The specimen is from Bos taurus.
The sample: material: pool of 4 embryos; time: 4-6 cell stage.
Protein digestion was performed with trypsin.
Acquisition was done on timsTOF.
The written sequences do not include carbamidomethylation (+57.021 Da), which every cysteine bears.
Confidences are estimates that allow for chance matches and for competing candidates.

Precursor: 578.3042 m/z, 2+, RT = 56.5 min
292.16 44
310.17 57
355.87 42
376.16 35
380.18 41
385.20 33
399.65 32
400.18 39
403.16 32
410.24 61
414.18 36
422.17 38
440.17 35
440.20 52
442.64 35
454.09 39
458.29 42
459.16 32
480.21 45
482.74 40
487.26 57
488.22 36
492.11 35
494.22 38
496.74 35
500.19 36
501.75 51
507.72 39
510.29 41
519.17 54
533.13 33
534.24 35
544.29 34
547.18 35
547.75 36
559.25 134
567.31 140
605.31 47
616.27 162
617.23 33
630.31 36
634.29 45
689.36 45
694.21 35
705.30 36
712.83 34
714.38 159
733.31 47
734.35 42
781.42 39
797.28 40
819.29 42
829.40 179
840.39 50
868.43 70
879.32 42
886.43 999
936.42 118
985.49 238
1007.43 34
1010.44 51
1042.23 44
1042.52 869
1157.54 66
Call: IGVGDFGTVYK (confidence 99%)
Modified residues: none | Monoisotopic mass: 1154.5972 Da | Bonds covered: 7 of 10 | Protein match: Wee1-like protein kinase (WEE2, A0AAA9TMY2) | Residues: 221-231 | Organism: Bos taurus | Observed mass: 1154.594 Da
Peak identities: y4 at 510.29; y5 at 567.31; y6 at 714.38; y7 at 829.40; y8 at 886.43; y9 at 985.49; y10 at 1042.52; y8-H2O at 868.43